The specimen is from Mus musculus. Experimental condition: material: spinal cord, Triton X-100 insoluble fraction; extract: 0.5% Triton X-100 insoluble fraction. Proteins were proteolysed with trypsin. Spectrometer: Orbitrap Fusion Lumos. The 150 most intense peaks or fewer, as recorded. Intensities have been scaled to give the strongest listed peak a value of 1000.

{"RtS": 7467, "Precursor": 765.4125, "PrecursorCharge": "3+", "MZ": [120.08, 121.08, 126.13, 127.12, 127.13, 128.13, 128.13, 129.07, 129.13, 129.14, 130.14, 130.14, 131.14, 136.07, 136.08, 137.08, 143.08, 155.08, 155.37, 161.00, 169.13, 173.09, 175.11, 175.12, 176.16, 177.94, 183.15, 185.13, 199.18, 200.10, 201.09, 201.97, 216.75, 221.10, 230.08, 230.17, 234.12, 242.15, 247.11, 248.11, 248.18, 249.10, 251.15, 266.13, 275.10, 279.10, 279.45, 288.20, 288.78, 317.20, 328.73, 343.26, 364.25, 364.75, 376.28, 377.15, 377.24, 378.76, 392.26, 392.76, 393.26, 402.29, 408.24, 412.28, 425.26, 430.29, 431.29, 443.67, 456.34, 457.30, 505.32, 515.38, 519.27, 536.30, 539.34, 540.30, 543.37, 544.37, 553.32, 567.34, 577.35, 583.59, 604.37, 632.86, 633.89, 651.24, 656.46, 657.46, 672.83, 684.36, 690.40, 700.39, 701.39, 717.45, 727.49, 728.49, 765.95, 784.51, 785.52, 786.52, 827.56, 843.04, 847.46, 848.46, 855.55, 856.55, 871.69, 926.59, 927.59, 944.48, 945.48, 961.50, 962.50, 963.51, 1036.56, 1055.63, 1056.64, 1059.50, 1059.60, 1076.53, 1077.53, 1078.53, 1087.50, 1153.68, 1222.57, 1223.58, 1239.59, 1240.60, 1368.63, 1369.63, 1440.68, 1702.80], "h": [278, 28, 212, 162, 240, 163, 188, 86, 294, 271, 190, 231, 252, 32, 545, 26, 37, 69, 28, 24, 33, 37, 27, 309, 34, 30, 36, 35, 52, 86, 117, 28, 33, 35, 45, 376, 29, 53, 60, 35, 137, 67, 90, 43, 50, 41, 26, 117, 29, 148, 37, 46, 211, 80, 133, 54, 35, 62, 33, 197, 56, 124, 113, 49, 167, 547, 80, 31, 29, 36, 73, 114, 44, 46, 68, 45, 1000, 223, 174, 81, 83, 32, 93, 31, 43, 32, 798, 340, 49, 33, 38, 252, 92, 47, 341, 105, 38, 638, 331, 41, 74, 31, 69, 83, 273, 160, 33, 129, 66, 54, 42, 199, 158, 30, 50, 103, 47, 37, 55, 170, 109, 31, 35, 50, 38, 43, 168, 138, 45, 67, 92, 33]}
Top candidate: [TMT6plex]-SLLLAGAAEYDNFFQHLR
Confidence: 0.99
Also possible: nothing close
Precursor mass error: +4.3 ppm
Intensity explained: 80%
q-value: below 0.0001
Residues whose order the peaks leave open: none
Peak annotations: {"120.08": "imm F", "121.08": "imm F isotope", "126.13": "reporter", "127.12": "reporter", "127.13": "reporter", "128.13": "reporter", "128.13": "reporter", "129.07": "AG internal", "129.13": "reporter", "129.14": "reporter", "130.14": "reporter", "130.14": "reporter", "131.14": "reporter", "136.08": "imm Y", "137.08": "imm Y isotope", "143.08": "AA internal", "173.09": "AE-CO internal", "175.12": "y1", "185.13": "LA internal", "200.10": "AGA internal", "201.09": "AE internal", "230.08": "DN internal", "230.17": "whole tag", "242.15": "LAG internal", "251.15": "HL internal", "266.13": "QH internal", "279.10": "YD internal", "288.20": "y2", "317.20": "b1", "377.15": "DNF internal", "402.29": "a2", "408.24": "y3-NH3", "412.28": "b2-H2O", "425.26": "y3", "430.29": "b2", "431.29": "b2 isotope", "515.38": "a3", "536.30": "y4-NH3", "543.37": "b3", "544.37": "b3 isotope", "553.32": "y4", "656.46": "b4", "657.46": "b4 isotope", "700.39": "y5", "701.39": "y5 isotope", "727.49": "b5", "728.49": "b5 isotope", "784.51": "b6", "785.52": "b6 isotope", "786.52": "b6 2nd isotope", "827.56": "a7", "847.46": "y6", "855.55": "b7", "856.55": "b7 isotope", "926.59": "b8", "927.59": "b8 isotope", "944.48": "y7-NH3", "945.48": "y7-NH3 isotope", "961.50": "y7", "962.50": "y7 isotope", "963.51": "y7 2nd isotope", "1055.63": "b9", "1056.64": "b9 isotope", "1059.50": "y8-NH3", "1076.53": "y8", "1077.53": "y8 isotope", "1078.53": "y8 2nd isotope", "1222.57": "y9-NH3", "1223.58": "y9-NH3 isotope", "1239.59": "y9", "1240.60": "y9 isotope", "1368.63": "y10", "1369.63": "y10 isotope"}